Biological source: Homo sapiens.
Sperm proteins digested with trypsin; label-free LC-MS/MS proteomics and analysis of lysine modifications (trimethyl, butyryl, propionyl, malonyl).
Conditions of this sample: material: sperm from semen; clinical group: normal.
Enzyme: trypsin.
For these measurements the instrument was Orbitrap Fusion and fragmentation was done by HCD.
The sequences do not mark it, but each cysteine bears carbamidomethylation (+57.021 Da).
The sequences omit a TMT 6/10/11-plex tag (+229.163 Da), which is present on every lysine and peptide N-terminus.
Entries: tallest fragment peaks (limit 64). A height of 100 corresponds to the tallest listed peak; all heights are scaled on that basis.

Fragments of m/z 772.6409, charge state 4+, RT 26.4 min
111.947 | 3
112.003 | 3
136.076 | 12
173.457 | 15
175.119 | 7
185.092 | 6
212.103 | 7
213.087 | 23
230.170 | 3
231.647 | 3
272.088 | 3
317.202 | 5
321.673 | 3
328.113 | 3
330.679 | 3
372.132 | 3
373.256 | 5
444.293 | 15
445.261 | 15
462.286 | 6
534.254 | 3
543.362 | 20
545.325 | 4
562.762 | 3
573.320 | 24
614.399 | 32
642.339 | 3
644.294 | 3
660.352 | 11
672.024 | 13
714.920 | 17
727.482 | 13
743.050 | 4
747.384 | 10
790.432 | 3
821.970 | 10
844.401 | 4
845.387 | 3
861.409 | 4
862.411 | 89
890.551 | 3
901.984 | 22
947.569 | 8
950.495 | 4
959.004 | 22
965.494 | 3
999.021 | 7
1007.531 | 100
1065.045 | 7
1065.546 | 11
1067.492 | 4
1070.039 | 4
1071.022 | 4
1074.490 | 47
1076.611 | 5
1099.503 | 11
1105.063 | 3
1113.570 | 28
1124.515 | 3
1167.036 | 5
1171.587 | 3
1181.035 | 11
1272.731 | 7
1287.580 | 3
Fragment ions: y1 = 175.119, y3 = 373.256, y4 = 444.293, y5 = 543.362, y6 = 614.399, y7 = 727.482, y8 = 890.551, y9 = 947.569, y10 = 1076.611, y12 = 1272.731, y13 2+ = 714.920, y15 2+ = 821.970, y16 2+ = 901.984, y17 2+ = 959.004, y18 2+ = 1007.531, y18 3+ = 672.024, y19 2+ = 1065.045, y20 2+ = 1113.570, b1 = 317.202, b2 = 445.261, b3 = 573.320, b4 = 660.352, b5 = 747.384, b6 = 862.411, b8 = 1074.490, b18 2+ = 1099.503, b19 2+ = 1181.035, y17-NH3 2+ = 950.495, y18-NH3 2+ = 999.021, y20-NH3 2+ = 1105.063, b4-H2O = 642.339, b6-H2O = 844.401, b6-NH3 = 845.387, a3 = 545.325, int. DP-CO = 185.092, int. PN = 212.103, int. DP = 213.087, int. DPD = 328.113, int. PNC = 372.132, imm(Y) = 136.076, whole tag = 230.170, y19 2+ 13C = 1065.546
Matches: {"SQQSSDPDPNCVDRPVEGYLAVAVVR": "99%"}
Modifications: only the fixed ones | Monoisotopic mass: 3086.5294 Da | Precursor error: +1.6 ppm | Explained intensity: 88% | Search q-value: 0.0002 | Protein match: Lactotransferrin (LTF, P02788) | Location: 436-461 | Measured neutral mass: 3086.534 Da | Residues whose order the peaks leave open: V12-D13, P15-V16